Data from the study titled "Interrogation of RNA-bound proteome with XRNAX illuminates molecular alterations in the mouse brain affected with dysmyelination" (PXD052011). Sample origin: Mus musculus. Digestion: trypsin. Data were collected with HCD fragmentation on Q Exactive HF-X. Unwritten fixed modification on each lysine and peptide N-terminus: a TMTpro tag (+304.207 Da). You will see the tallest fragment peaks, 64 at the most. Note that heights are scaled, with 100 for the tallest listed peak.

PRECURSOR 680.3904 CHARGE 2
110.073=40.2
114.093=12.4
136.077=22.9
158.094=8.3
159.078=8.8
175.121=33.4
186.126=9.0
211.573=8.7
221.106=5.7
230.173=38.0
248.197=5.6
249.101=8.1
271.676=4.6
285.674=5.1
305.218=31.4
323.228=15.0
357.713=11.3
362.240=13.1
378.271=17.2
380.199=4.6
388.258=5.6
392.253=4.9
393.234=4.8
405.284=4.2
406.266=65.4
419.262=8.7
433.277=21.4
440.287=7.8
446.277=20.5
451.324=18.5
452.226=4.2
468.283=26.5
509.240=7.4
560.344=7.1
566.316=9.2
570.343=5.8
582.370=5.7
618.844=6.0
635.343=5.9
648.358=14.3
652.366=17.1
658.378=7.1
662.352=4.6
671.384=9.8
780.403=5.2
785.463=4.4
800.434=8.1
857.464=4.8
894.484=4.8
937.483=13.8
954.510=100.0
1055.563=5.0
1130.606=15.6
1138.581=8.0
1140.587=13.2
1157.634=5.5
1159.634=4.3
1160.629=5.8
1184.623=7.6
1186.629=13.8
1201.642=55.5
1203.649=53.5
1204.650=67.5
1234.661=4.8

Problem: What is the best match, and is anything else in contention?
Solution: TPGPGAQ(deam)SALR (near certain)

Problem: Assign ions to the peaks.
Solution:
  175.121 y1
  446.277 y4
  800.434 y8
  857.464 y9
  954.510 y10
  406.266 b1
  560.344 b3
  785.463 b6
  158.094 y1-17
  937.483 y10-17
  378.271 a1
  671.384 p-18^2
  380.199 internal-PGPGA
  509.240 internal-PGPGAQ(deam)
  305.218 whole tag

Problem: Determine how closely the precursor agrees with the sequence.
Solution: The calculated m/z is 680.3812, so the error is +13.5 ppm.